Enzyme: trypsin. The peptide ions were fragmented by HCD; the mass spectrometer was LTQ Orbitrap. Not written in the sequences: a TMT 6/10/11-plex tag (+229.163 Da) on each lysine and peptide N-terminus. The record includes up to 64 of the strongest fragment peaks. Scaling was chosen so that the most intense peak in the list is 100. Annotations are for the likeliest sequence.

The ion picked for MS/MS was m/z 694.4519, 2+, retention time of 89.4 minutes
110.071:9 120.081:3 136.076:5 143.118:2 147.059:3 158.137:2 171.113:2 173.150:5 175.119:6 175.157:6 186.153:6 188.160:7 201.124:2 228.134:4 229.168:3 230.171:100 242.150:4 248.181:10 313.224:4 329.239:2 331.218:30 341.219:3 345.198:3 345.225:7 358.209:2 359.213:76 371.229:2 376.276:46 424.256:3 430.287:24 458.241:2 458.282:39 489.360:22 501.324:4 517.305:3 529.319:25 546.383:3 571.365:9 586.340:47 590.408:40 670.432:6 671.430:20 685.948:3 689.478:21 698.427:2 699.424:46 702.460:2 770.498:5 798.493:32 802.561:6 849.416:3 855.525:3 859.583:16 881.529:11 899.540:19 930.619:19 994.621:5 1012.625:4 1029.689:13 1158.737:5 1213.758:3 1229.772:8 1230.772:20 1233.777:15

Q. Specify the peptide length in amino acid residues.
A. Number of residues: 9.

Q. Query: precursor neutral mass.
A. Mass (neutral) 1386.889 Da, computed as (m/z − 1.00728) × 2.

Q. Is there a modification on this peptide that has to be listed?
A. No reportable modification.

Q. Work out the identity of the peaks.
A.
ion	m/z
VA-CO internal	143.118
VA internal	171.113
VT internal	201.124
VAG internal	228.134
intact tag	230.171
AGL internal	242.150
a1+	331.218
VAGL internal	341.219
b1+	359.213
GLVT internal	371.229
y1+	376.276
b2+	458.282
y2+	489.360
a3+	501.324
b3+	529.319
b4+	586.340
y3+	590.408
a5+	671.430
y4+	689.478
b5+	699.424
a6+	770.498
b6+	798.493
y5+	802.561
y6+	859.583
b7-H2O+	881.529
b7+	899.540
y7+	930.619
b8-H2O+	994.621
b8+	1012.625
y8+	1029.689

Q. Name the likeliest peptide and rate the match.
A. EVAGLVTLK, near certain, 99%

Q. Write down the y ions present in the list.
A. y1, y2, y3, y4, y5, y6, y7 and y8.

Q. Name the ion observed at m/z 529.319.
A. That peak, m/z 529.319, is b3+: the first 3 residues (EVA), charge 1+.

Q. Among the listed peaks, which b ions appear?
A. b1, b2, b3, b4, b5, b6, b7 and b8.

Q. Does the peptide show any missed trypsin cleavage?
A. Missed sites: 0.